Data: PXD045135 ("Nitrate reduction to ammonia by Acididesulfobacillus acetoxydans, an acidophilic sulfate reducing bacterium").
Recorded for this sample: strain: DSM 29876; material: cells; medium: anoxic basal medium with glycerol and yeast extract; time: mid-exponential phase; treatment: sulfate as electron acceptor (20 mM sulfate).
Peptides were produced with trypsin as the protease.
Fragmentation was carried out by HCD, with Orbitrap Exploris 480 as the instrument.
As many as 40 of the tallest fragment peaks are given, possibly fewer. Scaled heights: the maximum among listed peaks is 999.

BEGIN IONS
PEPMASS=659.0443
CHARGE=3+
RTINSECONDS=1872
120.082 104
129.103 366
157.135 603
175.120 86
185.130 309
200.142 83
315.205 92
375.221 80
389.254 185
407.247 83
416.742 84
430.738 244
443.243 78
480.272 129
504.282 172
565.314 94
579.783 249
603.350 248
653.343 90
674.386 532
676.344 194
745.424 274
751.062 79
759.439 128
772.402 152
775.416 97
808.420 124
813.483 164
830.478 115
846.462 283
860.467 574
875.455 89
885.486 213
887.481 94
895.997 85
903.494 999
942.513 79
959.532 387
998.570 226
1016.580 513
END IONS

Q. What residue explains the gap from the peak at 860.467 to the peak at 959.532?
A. The gap comes to 99.065. The residue that fits is valine (V), residue mass 99.068.

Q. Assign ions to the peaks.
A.
ion	m/z
immonium F	120.082
a2+	157.135
y1+	175.120
b2+	185.130
y3+	389.254
b8++	430.738
y9-H2O++	443.243
b9++	480.272
y4+	504.282
y5+	603.350
y6+	674.386
y7+	745.424
b8+	860.467
y9-H2O+	885.486
y17-NH3++	887.481
y17++	895.997
y9+	903.494
b9-NH3+	942.513
b9+	959.532
y10-H2O+	998.570
y10+	1016.580

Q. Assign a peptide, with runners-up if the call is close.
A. {"AIGTKFNQVIGTAAVDLTR": "very strong, 99%"}